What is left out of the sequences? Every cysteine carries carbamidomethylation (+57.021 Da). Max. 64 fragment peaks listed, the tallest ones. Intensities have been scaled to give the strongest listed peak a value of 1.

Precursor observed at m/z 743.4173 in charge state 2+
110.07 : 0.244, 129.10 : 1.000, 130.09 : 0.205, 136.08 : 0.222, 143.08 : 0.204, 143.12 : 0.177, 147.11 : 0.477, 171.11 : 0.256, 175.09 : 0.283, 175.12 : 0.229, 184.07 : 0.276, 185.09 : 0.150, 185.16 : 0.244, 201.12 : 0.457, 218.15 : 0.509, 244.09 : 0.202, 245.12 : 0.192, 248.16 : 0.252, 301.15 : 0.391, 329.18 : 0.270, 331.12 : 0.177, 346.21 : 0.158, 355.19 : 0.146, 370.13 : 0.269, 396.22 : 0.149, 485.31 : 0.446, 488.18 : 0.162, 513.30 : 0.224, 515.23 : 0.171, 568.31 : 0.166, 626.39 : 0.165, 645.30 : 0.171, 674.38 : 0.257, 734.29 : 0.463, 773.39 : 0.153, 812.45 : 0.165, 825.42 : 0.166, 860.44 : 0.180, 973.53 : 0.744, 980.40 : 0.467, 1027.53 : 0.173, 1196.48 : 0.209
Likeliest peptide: KGDLVLADSQLQAK [high]
Chemical formula: C64H112N18O22; Theoretical neutral mass: 1484.8199 Da; Error: +0.1 ppm; Matched intensity: 53%; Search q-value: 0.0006; Species: Phaeocystis antarctica; Observed mass: 1484.820 Da; Termini: one end was not made by the enzyme; Order not fixed by the main ion series: K1-D3, L4-V5, A7-D8, S9-Q10
Fragment ions: y1-H2O+ = 129.10; y1-NH3+ = 130.09; y1+ = 147.11; y2-NH3+ = 201.12; y2+ = 218.15; b3+ = 301.15; y3-NH3+ = 329.18; internal-DSQ = 331.12; y3+ = 346.21; b4-H2O+ = 396.22; a5+ = 485.31; b5+ = 513.30; b6+ = 626.39; y6+ = 674.38; b8+ = 812.45; y8+ = 860.44; y9+ = 973.53; b10+ = 1027.53

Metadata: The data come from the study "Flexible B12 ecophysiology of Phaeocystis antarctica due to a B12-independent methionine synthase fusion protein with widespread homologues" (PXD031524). Taxon: Phaeocystis antarctica. Tryptic digests of culture proteins; trap and C18 reverse-phase nano-LC (140 min gradient) on a Q Exactive Orbitrap, data-dependent top-10 MS2, label-free. enzyme=trypsin. The spectra were recorded on Q Exactive.